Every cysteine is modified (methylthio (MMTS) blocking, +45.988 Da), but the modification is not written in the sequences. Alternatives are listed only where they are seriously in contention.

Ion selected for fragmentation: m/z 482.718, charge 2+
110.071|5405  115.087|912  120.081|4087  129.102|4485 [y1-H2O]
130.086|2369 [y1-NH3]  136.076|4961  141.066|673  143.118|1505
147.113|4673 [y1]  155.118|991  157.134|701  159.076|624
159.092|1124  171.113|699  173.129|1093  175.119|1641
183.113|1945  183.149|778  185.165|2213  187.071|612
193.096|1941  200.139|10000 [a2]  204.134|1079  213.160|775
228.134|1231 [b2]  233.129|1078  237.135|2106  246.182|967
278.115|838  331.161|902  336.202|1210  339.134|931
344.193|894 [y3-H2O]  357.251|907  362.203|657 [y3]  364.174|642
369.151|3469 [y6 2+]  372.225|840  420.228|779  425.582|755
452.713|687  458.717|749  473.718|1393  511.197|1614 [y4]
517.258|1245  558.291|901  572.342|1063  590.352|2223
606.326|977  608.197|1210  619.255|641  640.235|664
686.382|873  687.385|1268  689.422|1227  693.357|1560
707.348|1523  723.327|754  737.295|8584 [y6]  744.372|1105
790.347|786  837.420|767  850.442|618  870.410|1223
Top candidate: NLPECSQK 0.98
Mods: only the fixed ones
Formula: C38H65N11O14S2
Calculated mass: 963.4154 Da
Cleavages seen: 4 of 7
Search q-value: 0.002

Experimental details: In terms of species, the sample is from Rattus norvegicus. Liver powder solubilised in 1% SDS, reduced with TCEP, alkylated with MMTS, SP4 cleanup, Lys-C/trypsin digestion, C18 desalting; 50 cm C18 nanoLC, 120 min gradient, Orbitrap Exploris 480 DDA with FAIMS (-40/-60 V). Conditions of this sample: strain: BXH6 recombinant inbred; material: liver; genotype: wild type. Peptides were produced with trypsin as the protease. Spectra from Orbitrap Exploris 480, fragmentation method HCD.